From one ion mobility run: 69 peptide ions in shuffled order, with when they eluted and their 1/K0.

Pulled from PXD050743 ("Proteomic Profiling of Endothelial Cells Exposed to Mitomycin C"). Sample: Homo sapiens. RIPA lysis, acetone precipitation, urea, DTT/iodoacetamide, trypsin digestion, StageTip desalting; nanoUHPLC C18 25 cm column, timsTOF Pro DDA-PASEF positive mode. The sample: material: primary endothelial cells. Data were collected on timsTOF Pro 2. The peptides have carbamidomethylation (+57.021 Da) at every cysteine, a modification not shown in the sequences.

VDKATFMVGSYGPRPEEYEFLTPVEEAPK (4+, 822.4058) RT 49.7 min; 1/K0 = 1.036
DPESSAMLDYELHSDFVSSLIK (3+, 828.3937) RT 57.8 min; 1/K0 = 1.063
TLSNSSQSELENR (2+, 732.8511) RT 10.4 min; 1/K0 = 0.997
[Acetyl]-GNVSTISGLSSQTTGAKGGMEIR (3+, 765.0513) RT 36.2 min; 1/K0 = 0.999
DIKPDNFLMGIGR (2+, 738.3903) RT 46.2 min; 1/K0 = 1.013
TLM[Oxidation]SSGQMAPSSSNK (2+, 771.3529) RT 10.1 min; 1/K0 = 1.020
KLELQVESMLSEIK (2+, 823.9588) RT 51.2 min; 1/K0 = 1.090
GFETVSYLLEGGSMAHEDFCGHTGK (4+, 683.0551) RT 48.7 min; 1/K0 = 0.897
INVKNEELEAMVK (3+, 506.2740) RT 29.4 min; 1/K0 = 0.812
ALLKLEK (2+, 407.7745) RT 16.6 min; 1/K0 = 0.807
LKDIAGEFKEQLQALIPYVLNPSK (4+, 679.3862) RT 61.4 min; 1/K0 = 0.941
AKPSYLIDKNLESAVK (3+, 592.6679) RT 25.0 min; 1/K0 = 0.858
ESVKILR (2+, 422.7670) RT 11.7 min; 1/K0 = 0.778
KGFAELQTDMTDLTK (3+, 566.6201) RT 37.0 min; 1/K0 = 0.829
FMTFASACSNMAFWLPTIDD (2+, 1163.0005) RT 63.4 min; 1/K0 = 1.278
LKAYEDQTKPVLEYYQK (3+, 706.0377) RT 22.7 min; 1/K0 = 0.915
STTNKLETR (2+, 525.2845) RT 6.1 min; 1/K0 = 0.884
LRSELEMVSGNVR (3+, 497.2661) RT 23.2 min; 1/K0 = 0.817
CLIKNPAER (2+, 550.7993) RT 12.7 min; 1/K0 = 0.930
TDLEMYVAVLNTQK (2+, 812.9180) RT 49.7 min; 1/K0 = 1.144
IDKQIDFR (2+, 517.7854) RT 14.4 min; 1/K0 = 0.867
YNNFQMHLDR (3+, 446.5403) RT 20.2 min; 1/K0 = 0.780
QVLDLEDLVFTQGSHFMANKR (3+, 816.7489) RT 55.9 min; 1/K0 = 1.035
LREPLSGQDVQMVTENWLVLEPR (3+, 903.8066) RT 56.9 min; 1/K0 = 1.110
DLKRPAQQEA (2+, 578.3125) RT 7.4 min; 1/K0 = 0.896
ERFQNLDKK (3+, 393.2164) RT 7.4 min; 1/K0 = 0.690
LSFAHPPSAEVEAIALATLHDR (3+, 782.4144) RT 53.8 min; 1/K0 = 1.039
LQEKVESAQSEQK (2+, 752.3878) RT 6.9 min; 1/K0 = 1.038
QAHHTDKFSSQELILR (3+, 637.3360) RT 18.8 min; 1/K0 = 0.896
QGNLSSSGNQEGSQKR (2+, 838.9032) RT 5.6 min; 1/K0 = 1.078
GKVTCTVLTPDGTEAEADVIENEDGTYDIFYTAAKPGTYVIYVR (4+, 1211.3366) RT 56.6 min; 1/K0 = 1.139
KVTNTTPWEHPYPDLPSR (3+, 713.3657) RT 27.6 min; 1/K0 = 1.025
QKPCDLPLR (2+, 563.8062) RT 14.0 min; 1/K0 = 0.889
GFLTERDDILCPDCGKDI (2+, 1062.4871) RT 41.1 min; 1/K0 = 1.212
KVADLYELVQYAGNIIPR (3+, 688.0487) RT 61.2 min; 1/K0 = 0.956
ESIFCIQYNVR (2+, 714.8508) RT 42.6 min; 1/K0 = 0.988
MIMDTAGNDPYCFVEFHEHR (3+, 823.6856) RT 40.0 min; 1/K0 = 0.963
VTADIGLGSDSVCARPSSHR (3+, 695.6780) RT 19.3 min; 1/K0 = 0.927
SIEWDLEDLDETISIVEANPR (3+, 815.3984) RT 61.6 min; 1/K0 = 1.058
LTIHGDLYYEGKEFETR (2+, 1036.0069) RT 29.5 min; 1/K0 = 1.250
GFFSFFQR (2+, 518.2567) RT 54.1 min; 1/K0 = 0.847
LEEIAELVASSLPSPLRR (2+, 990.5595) RT 59.2 min; 1/K0 = 1.261
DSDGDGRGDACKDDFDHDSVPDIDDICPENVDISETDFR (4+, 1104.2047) RT 46.6 min; 1/K0 = 0.962
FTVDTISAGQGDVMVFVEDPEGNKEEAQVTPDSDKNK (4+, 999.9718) RT 49.1 min; 1/K0 = 1.127
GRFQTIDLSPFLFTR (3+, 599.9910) RT 56.3 min; 1/K0 = 0.807
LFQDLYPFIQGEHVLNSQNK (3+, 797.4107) RT 53.8 min; 1/K0 = 0.946
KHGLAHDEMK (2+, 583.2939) RT 5.4 min; 1/K0 = 0.903
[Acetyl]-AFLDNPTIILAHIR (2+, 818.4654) RT 61.9 min; 1/K0 = 1.110
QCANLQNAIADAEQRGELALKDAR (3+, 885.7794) RT 48.1 min; 1/K0 = 1.060
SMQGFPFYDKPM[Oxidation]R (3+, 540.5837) RT 30.6 min; 1/K0 = 0.751
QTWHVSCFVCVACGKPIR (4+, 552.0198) RT 35.4 min; 1/K0 = 0.825
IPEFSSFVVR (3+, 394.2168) RT 24.3 min; 1/K0 = 0.747
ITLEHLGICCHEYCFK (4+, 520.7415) RT 34.4 min; 1/K0 = 0.860
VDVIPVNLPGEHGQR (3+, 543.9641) RT 34.7 min; 1/K0 = 0.900
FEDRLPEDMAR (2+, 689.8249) RT 21.2 min; 1/K0 = 0.973
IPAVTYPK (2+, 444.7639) RT 20.1 min; 1/K0 = 0.794
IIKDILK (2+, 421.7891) RT 18.2 min; 1/K0 = 0.782
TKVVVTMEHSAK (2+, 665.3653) RT 9.2 min; 1/K0 = 1.012
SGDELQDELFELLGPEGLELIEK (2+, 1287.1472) RT 63.9 min; 1/K0 = 1.320
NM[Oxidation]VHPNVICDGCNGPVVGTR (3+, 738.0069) RT 20.7 min; 1/K0 = 0.906
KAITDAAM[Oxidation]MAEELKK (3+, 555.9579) RT 23.4 min; 1/K0 = 0.831
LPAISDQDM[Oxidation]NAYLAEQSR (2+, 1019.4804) RT 29.3 min; 1/K0 = 1.163
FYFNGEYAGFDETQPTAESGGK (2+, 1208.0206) RT 40.4 min; 1/K0 = 1.236
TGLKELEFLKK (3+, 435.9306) RT 27.7 min; 1/K0 = 0.720
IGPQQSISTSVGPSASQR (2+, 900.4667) RT 20.0 min; 1/K0 = 1.102
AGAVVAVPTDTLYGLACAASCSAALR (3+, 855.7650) RT 58.6 min; 1/K0 = 1.087
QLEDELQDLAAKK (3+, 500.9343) RT 30.6 min; 1/K0 = 0.792
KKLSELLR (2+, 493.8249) RT 13.7 min; 1/K0 = 0.865
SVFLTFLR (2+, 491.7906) RT 52.9 min; 1/K0 = 0.851